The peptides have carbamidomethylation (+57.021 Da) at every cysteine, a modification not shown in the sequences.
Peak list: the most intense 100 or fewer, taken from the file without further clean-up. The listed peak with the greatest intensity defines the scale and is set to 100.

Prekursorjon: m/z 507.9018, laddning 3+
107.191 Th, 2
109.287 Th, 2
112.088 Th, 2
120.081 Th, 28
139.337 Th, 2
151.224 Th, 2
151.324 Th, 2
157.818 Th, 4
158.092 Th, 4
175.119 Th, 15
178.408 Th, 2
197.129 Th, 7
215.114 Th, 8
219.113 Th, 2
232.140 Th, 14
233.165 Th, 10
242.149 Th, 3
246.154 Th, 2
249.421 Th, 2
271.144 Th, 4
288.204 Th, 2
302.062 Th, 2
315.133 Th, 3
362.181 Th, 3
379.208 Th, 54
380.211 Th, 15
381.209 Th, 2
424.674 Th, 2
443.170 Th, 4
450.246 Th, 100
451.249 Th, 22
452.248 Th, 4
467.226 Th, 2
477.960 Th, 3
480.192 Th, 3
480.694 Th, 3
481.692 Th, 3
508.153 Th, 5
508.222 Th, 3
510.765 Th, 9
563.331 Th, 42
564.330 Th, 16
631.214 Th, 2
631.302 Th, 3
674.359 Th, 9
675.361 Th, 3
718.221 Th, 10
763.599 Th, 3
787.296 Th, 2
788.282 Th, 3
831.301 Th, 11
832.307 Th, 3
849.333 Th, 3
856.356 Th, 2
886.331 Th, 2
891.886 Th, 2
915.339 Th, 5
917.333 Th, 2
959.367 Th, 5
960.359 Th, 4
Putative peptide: FLSSTELQIAFGR + an iron(III) ion in place of three protons (+52.911 Da) (site open)
ID confidence: 90%
Source protein: C-phycocyanin alpha subunit (cpcA, Q54715); Position in protein: 18-30; Organism: Synechocystis sp.
Peaks accounted for: 450.246 [y4+] | 379.208 [y3+] | 563.331 [y5+] | 120.081 [immonium F] | 451.249 [y4+ M+1] | 564.330 [y5+ M+1] | 380.211 [y3+ M+1] | 175.119 [y1+] | 232.140 [y2+] | 831.301 [b7+] | 718.221 [b6+] | 233.165 [a2+] | 674.359 [y6-NH3+] | 215.114 [y2-NH3+] | 959.367 [b8+] | 158.092 [y1-NH3+] | 452.248 [y4+ M+2] | 675.361 [y6-NH3+ M+1] | 832.307 [b7+ M+1] | 362.181 [y3-NH3+] | 242.149 [int. LQ] | 219.113 [int. AF] | 112.088 [immonium R-NH3]

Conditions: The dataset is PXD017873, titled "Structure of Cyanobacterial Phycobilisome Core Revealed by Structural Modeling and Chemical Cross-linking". Sample species: Synechocystis sp. PCC 6803 substr. GT-S. Experimental condition: treatment: BS3 chemical cross-linking. Proteins were proteolysed with trypsin. Instrument: Q Exactive HF.